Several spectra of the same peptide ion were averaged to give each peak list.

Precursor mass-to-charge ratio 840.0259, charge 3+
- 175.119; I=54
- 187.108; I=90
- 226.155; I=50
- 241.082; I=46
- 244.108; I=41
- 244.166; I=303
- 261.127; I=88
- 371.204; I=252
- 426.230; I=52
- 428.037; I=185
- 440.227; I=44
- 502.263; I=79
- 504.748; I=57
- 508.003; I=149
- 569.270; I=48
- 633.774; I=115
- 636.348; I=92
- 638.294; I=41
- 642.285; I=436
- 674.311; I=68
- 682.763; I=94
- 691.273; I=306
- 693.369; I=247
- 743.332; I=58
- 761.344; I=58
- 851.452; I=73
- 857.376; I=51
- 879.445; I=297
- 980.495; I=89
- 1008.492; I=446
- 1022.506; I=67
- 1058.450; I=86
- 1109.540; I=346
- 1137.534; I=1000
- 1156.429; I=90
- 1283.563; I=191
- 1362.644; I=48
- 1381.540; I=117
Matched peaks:
  187.108 a2
  226.155 y2-H2O
  244.108 int. GW
  244.166 y2
  371.204 b3
  440.227 b8²⁺
  502.263 y5
  504.748 b9²⁺
  569.270 b10²⁺
  636.348 b6
  638.294 int. PPAGWE
  642.285 y14-H3PO4²⁺
  674.311 y7
  682.763 y14-NH3²⁺
  691.273 y14²⁺
  693.369 b7
  743.332 y8-H3PO4
  851.452 a8
  857.376 y9-H3PO4
  879.445 b8
  980.495 a9
  1008.492 b9
  1058.450 y11-H3PO4
  1109.540 a10
  1137.534 b10
  1156.429 y11
  1283.563 y14-H3PO4
  1362.644 b13
  1381.540 y14
Sequence: DVRPPAGWEEPGASNNS[Phospho]GDNGSPK 0.60; or DVRPPAGWEEPGAS[Phospho]NNSGDNGSPK 0.30; or DVRPPAGWEEPGASNNSGDNGS[Phospho]PK 0.05
These differ only in where the modification sits.
Protein match: ATP-dependent zinc metalloprotease FtsH (ftsH, P0AAI3)
Species: Escherichia coli

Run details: Taxon: Escherichia coli. The fragments were produced by HCD.